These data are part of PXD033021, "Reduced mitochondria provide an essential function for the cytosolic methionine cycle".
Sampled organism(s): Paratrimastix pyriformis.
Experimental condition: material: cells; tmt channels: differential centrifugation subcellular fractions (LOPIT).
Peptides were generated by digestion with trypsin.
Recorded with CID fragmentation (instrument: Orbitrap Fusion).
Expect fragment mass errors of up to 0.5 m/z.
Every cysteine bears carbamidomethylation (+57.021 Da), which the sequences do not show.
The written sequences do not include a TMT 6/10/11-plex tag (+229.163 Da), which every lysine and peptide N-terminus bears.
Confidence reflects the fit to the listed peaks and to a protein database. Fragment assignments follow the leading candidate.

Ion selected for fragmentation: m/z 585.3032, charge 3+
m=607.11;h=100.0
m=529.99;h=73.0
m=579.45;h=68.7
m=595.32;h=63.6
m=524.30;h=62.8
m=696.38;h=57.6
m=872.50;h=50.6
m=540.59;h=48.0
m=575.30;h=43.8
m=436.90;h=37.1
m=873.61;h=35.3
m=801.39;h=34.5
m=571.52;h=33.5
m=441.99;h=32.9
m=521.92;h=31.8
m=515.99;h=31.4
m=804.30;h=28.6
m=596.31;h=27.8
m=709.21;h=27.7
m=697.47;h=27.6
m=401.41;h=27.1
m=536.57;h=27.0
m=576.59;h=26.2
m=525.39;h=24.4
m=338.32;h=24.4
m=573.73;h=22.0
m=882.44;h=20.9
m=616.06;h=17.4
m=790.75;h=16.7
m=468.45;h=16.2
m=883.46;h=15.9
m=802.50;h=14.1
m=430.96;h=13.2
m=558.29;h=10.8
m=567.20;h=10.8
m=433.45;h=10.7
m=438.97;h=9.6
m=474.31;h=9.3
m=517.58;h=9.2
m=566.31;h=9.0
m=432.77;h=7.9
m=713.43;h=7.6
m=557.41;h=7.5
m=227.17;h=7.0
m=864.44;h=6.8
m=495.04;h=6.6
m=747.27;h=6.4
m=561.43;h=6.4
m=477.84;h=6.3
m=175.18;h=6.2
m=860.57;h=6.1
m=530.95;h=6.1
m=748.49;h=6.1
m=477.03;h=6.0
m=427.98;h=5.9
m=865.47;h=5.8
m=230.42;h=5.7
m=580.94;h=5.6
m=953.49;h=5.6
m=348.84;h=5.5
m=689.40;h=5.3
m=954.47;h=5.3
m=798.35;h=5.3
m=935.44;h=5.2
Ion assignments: y(1) at 175.18; y(2) at 338.32; y(5)^2 at 348.84; b(5)^2 at 401.41; y(6)-H2O^2 at 432.77; b(6)^2 at 436.90; y(6)^2 at 441.99; y(7)-H2O^2 at 468.45; b(2) at 474.31; y(3) at 524.30; y(3) iso1 at 525.39; b(7)^2 at 529.99; b(3)-H2O at 557.41; b(8)-H2O^2 at 571.52; b(3) at 575.30; precursor-H2O^3 at 579.45; y(4) at 595.32; y(4) iso1 at 596.31; b(9)-H2O^2 at 607.11; b(9)^2 at 616.06; y(5) at 696.38; b(10)^2 at 709.21; b(11)^2 at 790.75; b(5) at 801.39; b(5) iso1 at 802.50; y(6)-H2O at 864.44; b(6) at 872.50; b(6) iso1 at 873.61; y(6) at 882.44; y(7)-H2O at 935.44; y(7) at 953.49
Top hit: MITPEAWTAWYR [0.99]
Modifications: only the fixed ones
Intensity explained: 69%
Organism: Paratrimastix pyriformis
Order not fixed by the main ion series: M1-I2, P4-E5